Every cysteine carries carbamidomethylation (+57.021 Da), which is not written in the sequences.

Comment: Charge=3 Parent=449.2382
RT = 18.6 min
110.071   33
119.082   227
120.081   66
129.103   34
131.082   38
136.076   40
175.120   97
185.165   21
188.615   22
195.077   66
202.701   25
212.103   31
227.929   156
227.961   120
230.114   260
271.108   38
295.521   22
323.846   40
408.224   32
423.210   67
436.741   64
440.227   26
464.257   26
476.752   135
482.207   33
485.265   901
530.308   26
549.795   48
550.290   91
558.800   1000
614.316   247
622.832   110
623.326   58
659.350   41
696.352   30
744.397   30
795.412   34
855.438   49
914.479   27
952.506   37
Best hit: TQFPGREQQVR (very high)
Mods: none
Calculated mass: 1344.6898 Da
Precursor error: +2.2 ppm
Explained intensity: 74%
Bond coverage: 8 of 10
Protein match: Transmembrane and ubiquitin-like domain-containing protein 1 (Tmub1, G5AMT3)
Residues: 132-142
Protein's organism: Heterocephalus glaber
Peak labels:
ion	m/z
imm(F)	120.081
y1	175.120
b2-H2O	212.103
b2	230.114
y8+++	323.846
y6++	408.224
y7++	436.741
int(PGRE)	440.227
y8-NH3++	476.752
y8++	485.265
y4	530.308
y9-H2O++	549.795
y9-NH3++	550.290
y9++	558.800
y10-NH3++	614.316
y10++	622.832
y5	659.350
y7-NH3	855.438
y8-NH3	952.506

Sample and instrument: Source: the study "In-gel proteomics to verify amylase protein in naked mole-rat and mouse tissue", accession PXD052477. Organisms in this study: Mus musculus and Heterocephalus glaber. The study asks how naked mole-rat hearts handle glycogen under anoxia and whether amylase protein is present in naked mole-rat and mouse organs. Heart, liver and brain homogenates from both species were separated by SDS-PAGE, and bands in the expected amylase size ranges were excised and analysed by proteomics to verify amylase. Sample details: extract: in-gel tryptic digest. Proteins were proteolysed with trypsin. Fragmentation by HCD; spectra measured on Orbitrap Exploris 480.